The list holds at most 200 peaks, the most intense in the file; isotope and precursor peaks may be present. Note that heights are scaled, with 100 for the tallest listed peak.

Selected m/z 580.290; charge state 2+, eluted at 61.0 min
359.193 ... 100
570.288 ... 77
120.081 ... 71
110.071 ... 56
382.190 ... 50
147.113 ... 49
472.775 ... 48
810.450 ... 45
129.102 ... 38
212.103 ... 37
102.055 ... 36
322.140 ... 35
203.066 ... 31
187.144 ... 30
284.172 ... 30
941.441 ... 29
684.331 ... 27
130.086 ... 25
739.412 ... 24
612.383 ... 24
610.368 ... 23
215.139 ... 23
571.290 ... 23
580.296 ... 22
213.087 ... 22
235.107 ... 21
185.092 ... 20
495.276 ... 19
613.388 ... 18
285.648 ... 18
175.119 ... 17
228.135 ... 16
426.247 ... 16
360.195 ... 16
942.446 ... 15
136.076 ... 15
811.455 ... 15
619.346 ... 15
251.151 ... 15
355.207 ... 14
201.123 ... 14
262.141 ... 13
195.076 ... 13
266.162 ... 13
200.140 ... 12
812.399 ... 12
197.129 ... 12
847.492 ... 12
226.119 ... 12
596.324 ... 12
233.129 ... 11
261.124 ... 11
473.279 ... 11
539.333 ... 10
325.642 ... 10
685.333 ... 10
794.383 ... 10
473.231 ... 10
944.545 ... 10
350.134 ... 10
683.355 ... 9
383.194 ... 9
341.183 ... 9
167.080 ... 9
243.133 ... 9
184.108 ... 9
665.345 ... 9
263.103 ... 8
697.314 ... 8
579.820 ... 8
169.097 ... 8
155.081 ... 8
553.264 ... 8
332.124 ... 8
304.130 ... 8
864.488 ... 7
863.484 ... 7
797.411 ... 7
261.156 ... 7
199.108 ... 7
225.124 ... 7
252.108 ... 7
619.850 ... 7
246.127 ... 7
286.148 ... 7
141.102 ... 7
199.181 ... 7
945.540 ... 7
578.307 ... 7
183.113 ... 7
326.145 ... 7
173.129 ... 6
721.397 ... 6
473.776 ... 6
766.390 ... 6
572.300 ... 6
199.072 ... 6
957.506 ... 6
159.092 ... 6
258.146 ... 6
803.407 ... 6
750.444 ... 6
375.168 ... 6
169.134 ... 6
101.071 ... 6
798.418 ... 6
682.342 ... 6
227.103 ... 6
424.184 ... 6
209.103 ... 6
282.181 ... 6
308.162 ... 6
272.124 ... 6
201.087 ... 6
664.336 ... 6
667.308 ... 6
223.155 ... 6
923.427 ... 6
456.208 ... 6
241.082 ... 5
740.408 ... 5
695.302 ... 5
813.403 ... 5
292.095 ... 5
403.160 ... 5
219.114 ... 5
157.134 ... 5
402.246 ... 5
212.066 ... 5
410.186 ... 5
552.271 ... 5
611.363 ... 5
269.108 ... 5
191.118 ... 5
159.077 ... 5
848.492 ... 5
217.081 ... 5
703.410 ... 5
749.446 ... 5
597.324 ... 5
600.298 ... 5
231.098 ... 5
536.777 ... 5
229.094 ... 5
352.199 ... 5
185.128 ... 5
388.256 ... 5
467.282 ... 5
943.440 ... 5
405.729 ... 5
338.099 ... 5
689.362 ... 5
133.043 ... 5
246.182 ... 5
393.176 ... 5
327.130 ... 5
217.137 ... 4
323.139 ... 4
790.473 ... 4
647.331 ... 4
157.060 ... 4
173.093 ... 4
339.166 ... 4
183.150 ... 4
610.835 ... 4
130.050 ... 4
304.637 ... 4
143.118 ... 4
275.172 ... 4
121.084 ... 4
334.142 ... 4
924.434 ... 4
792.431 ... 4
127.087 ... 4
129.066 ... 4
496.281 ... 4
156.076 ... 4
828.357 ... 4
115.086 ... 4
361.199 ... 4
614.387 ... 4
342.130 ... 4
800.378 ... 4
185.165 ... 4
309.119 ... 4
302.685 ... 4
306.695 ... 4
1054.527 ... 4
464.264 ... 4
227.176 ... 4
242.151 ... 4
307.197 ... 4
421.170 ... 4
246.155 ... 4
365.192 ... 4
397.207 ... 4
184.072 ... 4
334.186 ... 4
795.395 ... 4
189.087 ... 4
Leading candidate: SN[+0.9840]FAEALAAHK (98%)
Mods: deamidation on N2; Monoisotopic mass: 1158.5669 Da; Species: Homo sapiens; Measured neutral mass: 1158.565 Da; Order not shown by the fragments: none
Explained peaks: 147.11 y1, 284.17 y2, 355.21 y3, 426.25 y4, 539.33 y5, 610.37 y6, 739.41 y7, 810.45 y8, 405.73 y8++, 957.51 y9, 536.78 y10++, 203.07 b2, 350.13 b3, 421.17 b4, 129.10 y1-H2O, 130.09 y1-NH3, 266.16 y2-H2O, 721.40 y7-H2O, 792.43 y8-H2O, 1054.53 y10-H2O, 332.12 b3-H2O, 403.16 b4-H2O, 322.14 a3, 393.18 a4, 272.12 int. AEA, 334.14 int. N[+0.9840]FA, 102.06 imm E, 110.07 imm H, 120.08 imm F, 121.08 imm F 13C, 811.46 y8 13C

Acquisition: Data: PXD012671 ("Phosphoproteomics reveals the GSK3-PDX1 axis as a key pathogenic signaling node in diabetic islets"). Species in the dataset: Homo sapiens and Mus musculus. Conditions of this sample: material: pancreatic islets. The enzyme used for digestion was trypsin. Measured on Q Exactive (HCD).